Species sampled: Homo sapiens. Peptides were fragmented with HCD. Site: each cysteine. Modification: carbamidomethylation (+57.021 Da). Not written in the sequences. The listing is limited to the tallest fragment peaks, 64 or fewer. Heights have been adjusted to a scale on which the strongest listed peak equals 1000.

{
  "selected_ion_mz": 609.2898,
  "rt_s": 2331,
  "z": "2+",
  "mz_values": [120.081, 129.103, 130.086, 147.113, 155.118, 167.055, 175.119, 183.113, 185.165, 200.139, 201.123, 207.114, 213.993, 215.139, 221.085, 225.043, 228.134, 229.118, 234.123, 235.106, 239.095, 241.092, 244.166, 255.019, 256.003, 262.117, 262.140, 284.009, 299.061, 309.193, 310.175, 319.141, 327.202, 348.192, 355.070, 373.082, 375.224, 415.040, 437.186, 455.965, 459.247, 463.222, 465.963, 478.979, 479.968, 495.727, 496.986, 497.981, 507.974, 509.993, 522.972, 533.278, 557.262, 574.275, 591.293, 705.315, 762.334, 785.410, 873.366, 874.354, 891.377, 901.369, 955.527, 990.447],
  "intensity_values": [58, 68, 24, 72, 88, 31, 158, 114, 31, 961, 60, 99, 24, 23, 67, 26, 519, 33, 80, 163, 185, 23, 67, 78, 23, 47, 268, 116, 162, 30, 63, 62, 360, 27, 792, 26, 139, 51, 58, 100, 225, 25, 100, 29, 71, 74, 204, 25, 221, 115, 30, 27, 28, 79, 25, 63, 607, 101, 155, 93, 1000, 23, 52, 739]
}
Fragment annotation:
175.119 y1 +R
459.247 y3 +FH
574.275 y4 +D
705.315 y5 +M
762.334 y6 +G
891.377 y7 +E
990.447 y8 +V
495.727 y8 2+
228.134 b2 +NL
327.202 b3 +V
873.366 y7-H2O
874.354 y7-NH3
437.186 y7-H2O 2+
309.193 b3-H2O
310.175 b3-NH3
200.139 a2
201.123 internal VE-CO
229.118 internal VE
120.081 immonium F
Best match: NLVEGMDFHR
Confidence in the match: 99%
Chemical formula: C52H80N16O16S
Calculated mass: 1216.5659 Da
Precursor mass error: -0.7 ppm
Share of listed intensity explained: 56%
Order not shown by the fragments: N1-L2, F8-H9